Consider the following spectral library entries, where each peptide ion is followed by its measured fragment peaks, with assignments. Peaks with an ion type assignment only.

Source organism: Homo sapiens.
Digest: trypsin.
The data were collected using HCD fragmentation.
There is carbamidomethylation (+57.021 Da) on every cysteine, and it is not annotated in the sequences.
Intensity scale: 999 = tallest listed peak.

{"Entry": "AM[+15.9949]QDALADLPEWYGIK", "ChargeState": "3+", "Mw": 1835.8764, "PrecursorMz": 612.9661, "mz_array": [101.072, 102.056, 104.054, 129.103, 130.086, 136.076, 147.113, 159.092, 219.080, 260.198, 300.156, 315.131, 317.219, 347.140, 371.193, 391.129, 407.173, 413.182, 446.733, 462.165, 480.282, 533.203, 576.247, 582.292, 618.294, 628.279, 629.263, 633.267, 646.287, 666.362, 717.327, 746.349, 768.354, 795.405, 832.351, 892.457, 1005.548, 1120.569], "intensity_array": [60, 60, 26, 176, 102, 182, 191, 83, 76, 24, 106, 70, 137, 67, 41, 40, 47, 144, 583, 146, 244, 329, 58, 69, 55, 47, 48, 118, 276, 253, 57, 91, 55, 206, 215, 999, 55, 52], "annotation": ["immonium Q", "immonium E", "immonium M", "y1-H2O", "y1-NH3", "immonium Y", "y1", "immonium W", "b2", "y2", "int(DAL)", "int(QDA)", "y3", "b3", "int(DALA)", "int(M[+15.9949]QD)", "int(WYG)", "int(PEW)", "y7^2", "b4", "y4", "b5", "int(PEWY)", "b6-CH4SO", "a6", "b6-H2O", "b6-NH3", "int(PEWYG)", "b6", "y5", "b7", "int(PEWYGI)", "b8-CH4SO", "y6", "b8", "y7", "y8", "y9"]}
How sure: high, 99%